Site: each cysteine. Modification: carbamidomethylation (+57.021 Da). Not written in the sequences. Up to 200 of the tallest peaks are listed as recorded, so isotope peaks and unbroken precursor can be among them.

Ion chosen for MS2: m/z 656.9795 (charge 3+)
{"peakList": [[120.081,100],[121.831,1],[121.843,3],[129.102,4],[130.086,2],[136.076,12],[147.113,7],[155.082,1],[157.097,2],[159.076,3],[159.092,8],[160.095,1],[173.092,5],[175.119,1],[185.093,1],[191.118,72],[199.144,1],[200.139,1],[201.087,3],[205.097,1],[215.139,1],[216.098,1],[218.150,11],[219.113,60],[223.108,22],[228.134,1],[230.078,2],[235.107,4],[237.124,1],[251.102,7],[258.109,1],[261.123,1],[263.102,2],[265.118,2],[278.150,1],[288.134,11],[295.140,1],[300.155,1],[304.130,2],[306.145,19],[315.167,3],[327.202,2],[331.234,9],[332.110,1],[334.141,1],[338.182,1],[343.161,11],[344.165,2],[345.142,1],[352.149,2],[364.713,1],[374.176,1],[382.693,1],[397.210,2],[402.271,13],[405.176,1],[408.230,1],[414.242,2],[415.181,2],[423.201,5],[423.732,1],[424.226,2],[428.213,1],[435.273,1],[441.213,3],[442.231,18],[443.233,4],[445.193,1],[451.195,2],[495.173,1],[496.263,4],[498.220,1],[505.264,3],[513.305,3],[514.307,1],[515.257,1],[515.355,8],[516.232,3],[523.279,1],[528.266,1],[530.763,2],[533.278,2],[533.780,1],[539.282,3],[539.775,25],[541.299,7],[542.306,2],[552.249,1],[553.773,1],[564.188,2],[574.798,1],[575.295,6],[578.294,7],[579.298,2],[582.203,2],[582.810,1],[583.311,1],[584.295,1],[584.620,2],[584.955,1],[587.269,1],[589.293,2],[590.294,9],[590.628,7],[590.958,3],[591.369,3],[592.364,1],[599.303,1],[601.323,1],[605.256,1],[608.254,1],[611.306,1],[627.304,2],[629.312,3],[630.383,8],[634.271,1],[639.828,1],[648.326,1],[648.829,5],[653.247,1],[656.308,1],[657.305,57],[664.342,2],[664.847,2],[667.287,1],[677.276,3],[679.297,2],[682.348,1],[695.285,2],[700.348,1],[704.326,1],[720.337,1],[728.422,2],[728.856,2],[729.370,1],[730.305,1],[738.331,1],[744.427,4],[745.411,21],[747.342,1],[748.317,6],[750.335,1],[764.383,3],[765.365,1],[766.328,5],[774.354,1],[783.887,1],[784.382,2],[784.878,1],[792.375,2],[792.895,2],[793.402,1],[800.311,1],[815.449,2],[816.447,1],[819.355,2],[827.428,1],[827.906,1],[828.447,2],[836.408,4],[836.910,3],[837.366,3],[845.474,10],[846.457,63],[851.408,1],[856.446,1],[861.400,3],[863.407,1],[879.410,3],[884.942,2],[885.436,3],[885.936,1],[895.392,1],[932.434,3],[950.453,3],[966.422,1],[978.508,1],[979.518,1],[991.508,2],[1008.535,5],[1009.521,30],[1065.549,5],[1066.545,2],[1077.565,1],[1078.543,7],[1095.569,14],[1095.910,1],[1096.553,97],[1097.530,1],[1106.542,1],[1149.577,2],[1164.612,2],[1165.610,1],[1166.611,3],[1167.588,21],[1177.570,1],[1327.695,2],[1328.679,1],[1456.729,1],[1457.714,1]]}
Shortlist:
1) AEPSQEYVSYSHGVFLR	fairly high
Modified residues: none
Calculated monoisotopic mass: 1967.9377 Da
Precursor mass error: -10.7 ppm
Explained intensity: 18%
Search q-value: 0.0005
Source protein: Alpha-glucosidase (agdA, Q12558)
Residues: 266-282
Precursor neutral mass: 1967.917 Da
Specificity: one end was not made by the enzyme
Fragment ions:
120.081 → imm F
136.076 → imm Y
590.294 → y15 3+
590.628 → y15 3+ 13C
173.092 → a2
1065.549 → y9
836.408 → y14 2+
836.910 → y14 2+ 13C
591.369 → y5
201.087 → b2
590.958 → y15 3+ 13C2
884.942 → y15 2+
1066.545 → y9 13C
533.278 → y9 2+
815.449 → y7
1164.612 → y10
664.342 → y11 2+
728.856 → y12 2+
728.422 → y6
784.382 → y13-NH3 2+
792.895 → y13 2+
664.847 → y11 2+ 13C
1327.695 → y11
978.508 → y8
793.402 → y13 2+ 13C
720.337 → y12-NH3 2+
435.273 → y3
364.713 → y6 2+
582.810 → y10 2+
583.311 → y10 2+ 13C
533.780 → y9 2+ 13C
979.518 → y8 13C
175.119 → y1
783.887 → y13-H2O 2+
1456.729 → y12
784.878 → y13-NH3 2+ 13C
827.906 → y14-NH3 2+
1165.610 → y10 13C
816.447 → y7 13C
408.230 → y7 2+

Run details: Species in the dataset: Lathyrus oleraceus and Aspergillus oryzae RIB40. Peptides were produced with trypsin as the protease. Mass spectrometer: Orbitrap Exploris 480.